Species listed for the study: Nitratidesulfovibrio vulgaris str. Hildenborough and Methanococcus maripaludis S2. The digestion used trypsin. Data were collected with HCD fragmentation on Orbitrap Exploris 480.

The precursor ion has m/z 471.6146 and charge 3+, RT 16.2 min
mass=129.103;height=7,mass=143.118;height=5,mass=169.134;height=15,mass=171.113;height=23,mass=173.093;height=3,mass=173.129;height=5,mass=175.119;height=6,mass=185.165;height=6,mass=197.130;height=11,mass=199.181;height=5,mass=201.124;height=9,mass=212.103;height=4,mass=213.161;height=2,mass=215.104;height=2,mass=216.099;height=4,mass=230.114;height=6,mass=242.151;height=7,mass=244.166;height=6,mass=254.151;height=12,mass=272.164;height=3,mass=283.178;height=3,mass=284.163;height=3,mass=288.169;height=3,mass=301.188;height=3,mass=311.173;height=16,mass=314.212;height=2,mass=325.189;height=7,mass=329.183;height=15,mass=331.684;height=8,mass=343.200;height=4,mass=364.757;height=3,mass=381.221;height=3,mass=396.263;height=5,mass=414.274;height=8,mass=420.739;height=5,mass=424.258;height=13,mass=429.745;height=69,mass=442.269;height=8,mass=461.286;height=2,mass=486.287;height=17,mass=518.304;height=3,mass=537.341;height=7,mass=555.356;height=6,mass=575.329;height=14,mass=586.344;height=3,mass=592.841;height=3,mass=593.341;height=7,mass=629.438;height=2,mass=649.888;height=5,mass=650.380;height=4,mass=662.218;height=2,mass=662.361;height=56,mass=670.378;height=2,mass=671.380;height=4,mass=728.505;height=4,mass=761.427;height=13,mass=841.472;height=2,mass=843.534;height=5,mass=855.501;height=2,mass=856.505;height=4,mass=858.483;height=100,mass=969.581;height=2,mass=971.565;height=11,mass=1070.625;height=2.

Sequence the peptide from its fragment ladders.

The uncharged mass of the precursor at m/z 471.6146 (3+) is 1411.822 Da.

We read the y series from the C-terminus, starting from water plus a proton (19.018):
y1 175.119: +156.101 = R
y ion 461.286: +286.167 = residues left unassigned
y ion 518.304: +57.018 = G
y ion 575.329: +57.025 = G
y ion 662.361: +87.032 = S
y ion 761.427: +99.066 = V
y ion 858.483: +97.056 = P
y ion 971.565: +113.082 = L/I
y ion 1070.625: +99.060 = V
From: last y ion; to: whole peptide (MH+); difference: 342.20 = residues left unassigned

Take a proton (1.007) as the start and read the b series from the N-terminus:
b2 171.113: +170.106 = a gap that fits A + V, or G + L/I (order open)
b3 242.151: +71.038 = A
b4 343.200: +101.049 = T
b5 442.269: +99.069 = V
b6 555.356: +113.087 = L/I

Sequence with mass gaps: (170.106 Da)ATVLPVSGG(286.167 Da)R. I and L are not distinguished.

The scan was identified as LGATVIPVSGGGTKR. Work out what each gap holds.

- LG: calculated 170.106, observed 170.106
- GTK: calculated 286.164, observed 286.167
Whole peptide: calculated 1411.815 Da, measured 1411.822.

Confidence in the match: 99%
Peak labels: a2 (143.118); int(PV-CO) (169.134); b2 (171.113); int(AT) (173.093); int(TV-CO) (173.129); y1 (175.119); int(VI-CO) (185.165); int(PV) (197.130); int(TV) (201.124); int(GAT-H2O) (212.103); int(VI) (213.161); int(GGT) (216.099); int(GAT) (230.114); b3 (242.151); int(ATV-H2O) (254.151); int(ATV) (272.164); int(PVS) (284.163); y6^2 (288.169); b4-H2O (325.189); int(GATV) (329.183); y7^2 (331.684); b4 (343.200); y8^2 (381.221); a5 (414.274); y9-H2O^2 (420.739); b5-H2O (424.258); y9^2 (429.745); b5 (442.269); y4 (461.286); y10^2 (486.287); y5 (518.304); b6-H2O (537.341); b6 (555.356); y6 (575.329); y12^2 (586.344); y14^2 (650.380); y7 (662.361); y8 (761.427); y9 (858.483); y10 (971.565); y11 (1070.625)